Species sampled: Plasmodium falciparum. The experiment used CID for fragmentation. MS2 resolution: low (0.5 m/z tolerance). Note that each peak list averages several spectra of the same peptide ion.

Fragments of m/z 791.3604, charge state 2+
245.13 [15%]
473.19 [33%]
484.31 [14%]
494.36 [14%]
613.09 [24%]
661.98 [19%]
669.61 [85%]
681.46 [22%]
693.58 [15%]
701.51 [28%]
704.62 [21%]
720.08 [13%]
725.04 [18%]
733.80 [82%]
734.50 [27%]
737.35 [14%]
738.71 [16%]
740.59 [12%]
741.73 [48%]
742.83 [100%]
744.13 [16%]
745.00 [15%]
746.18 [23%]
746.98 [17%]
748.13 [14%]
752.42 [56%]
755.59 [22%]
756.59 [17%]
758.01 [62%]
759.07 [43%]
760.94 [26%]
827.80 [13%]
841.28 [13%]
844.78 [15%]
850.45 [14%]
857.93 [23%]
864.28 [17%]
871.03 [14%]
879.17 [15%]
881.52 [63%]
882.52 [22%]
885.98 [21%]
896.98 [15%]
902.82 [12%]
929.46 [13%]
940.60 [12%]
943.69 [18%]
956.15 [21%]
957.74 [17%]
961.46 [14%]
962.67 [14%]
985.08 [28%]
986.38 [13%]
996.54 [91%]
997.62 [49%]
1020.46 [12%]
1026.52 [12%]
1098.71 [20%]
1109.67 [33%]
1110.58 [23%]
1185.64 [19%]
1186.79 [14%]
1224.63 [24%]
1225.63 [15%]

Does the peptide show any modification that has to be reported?
Yes, the peptide is modified: carbamidomethylation on C9.

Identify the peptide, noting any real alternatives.
DELDIDLSC[+57.0215]MDKK
Certainty: very strong
Alternatives: none found

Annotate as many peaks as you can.
245.13 b2
473.19 b4
613.09 y10++
669.61 y11++
681.46 y5
701.51 b6
733.80 y12++
881.52 y7
882.52 y7 isotope
996.54 y8
997.62 y8 isotope
1109.67 y9
1110.58 y9 isotope
1224.63 y10
1225.63 y10 isotope

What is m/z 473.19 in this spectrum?
The annotation at m/z 473.19 is b4, which stands for the first 4 residues (DELD), charge 1+.